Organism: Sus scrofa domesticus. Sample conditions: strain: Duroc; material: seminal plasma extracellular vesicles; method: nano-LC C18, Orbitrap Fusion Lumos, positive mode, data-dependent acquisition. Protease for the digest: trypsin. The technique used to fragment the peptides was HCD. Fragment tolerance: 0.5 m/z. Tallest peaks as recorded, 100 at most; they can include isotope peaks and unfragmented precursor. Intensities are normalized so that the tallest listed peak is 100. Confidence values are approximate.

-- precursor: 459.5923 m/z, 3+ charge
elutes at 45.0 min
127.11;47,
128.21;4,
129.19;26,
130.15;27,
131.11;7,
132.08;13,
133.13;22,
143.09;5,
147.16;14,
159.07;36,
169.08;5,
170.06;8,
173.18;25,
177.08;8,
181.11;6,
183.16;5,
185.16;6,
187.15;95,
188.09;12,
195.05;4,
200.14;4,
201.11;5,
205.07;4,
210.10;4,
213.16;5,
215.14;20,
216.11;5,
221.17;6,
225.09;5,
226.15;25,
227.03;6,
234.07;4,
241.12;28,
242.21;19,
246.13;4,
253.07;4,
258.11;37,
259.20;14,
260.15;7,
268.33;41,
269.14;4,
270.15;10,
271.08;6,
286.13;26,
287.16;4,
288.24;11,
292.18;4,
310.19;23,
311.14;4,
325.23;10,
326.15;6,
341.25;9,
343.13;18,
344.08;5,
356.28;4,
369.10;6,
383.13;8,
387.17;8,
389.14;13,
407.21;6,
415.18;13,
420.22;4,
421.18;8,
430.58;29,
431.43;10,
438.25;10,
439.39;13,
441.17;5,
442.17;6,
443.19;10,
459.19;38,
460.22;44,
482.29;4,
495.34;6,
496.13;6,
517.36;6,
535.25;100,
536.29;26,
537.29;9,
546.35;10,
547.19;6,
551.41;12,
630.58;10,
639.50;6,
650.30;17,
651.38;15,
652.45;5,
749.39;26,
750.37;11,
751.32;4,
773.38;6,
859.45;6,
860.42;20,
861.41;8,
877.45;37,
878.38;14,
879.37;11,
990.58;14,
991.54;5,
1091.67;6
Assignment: VWTLQVDPKYK (high)
PTMs: none | Calculated mass: 1375.7500 Da | Bonds covered: 10 of 10 | Neutral mass: 1375.755 Da | Cleavage: one end was not made by the enzyme | Stretches of unproven order: none
Annotated peaks: 147.16 = y1 +K | 310.19 = y2 +Y | 438.25 = y3 +K | 535.25 = y4 +P | 268.33 = y4^2 | 650.30 = y5 +D | 749.39 = y6 +V | 877.45 = y7 +Q | 439.39 = y7^2 | 990.58 = y8 +L | 1091.67 = y9 +T | 546.35 = y9^2 | 639.50 = y10^2 +W | 286.13 = b2 +VW | 387.17 = b3 +T | 292.18 = y2-H2O | 420.22 = y3-H2O | 859.45 = y7-H2O | 860.42 = y7-NH3 | 482.29 = b4-H2O | 258.11 = a2 | 159.07 = imm W | 536.29 = y4+i | 750.37 = y6+i | 861.41 = y7-NH3+i | 878.38 = y7+i | 991.54 = y8+i